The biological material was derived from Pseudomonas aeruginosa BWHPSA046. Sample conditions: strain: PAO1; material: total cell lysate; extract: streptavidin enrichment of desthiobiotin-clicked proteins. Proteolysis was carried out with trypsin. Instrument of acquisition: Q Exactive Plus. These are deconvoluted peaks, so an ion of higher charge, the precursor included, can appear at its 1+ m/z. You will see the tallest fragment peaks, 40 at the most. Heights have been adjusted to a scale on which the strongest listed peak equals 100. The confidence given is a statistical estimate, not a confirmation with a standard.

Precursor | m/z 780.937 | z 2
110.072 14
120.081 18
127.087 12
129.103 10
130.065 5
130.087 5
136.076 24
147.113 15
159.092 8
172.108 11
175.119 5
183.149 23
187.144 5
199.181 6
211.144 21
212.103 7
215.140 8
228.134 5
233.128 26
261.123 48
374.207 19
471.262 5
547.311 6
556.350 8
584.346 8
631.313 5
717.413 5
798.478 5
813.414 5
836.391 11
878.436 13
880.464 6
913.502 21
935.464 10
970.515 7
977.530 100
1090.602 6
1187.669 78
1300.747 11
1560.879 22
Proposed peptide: YPLPIPYGIAETVK, 0.99
Elemental formula: C76H117N15O20; Cleavages seen: 8 of 13; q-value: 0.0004; Measured neutral mass: 1559.859 Da
Peak annotations:
147.113,y1
547.311,y5
717.413,y7
880.464,y8
977.530,y9
1090.602,y10
1187.669,y11
1300.747,y12
261.123,b2
374.207,b3
471.262,b4
584.346,b5
129.103,y1-H2O
130.087,y1-NH3
233.128,a2
556.350,a5
183.149,internal-PL-CO
211.144,internal-PL
136.076,imm(Y)